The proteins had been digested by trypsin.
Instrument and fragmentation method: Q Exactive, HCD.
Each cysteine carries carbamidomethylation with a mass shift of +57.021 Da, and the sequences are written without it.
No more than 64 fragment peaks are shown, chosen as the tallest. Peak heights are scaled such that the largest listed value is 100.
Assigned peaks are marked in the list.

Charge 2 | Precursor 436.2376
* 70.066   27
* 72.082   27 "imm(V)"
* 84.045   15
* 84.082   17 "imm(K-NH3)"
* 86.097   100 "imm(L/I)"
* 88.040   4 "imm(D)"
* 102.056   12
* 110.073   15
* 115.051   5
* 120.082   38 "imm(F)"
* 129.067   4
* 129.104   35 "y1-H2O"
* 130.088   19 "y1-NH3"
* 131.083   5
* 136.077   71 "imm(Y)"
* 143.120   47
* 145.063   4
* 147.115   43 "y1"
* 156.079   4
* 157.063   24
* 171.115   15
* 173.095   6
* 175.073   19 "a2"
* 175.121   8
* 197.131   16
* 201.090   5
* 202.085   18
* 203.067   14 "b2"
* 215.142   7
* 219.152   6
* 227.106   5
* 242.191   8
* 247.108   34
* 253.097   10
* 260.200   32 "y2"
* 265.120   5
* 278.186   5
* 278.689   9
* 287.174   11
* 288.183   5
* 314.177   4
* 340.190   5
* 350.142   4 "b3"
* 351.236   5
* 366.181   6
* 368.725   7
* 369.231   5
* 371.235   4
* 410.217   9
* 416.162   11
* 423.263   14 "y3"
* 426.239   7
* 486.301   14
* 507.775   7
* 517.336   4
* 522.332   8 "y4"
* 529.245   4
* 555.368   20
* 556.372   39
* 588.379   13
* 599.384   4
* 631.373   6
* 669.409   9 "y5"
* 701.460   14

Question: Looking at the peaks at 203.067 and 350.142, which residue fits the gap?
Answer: The difference is 147.075, which corresponds to phenylalanine (F), residue mass 147.068.

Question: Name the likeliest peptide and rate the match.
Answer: SDFVYLK (confidence 0.98)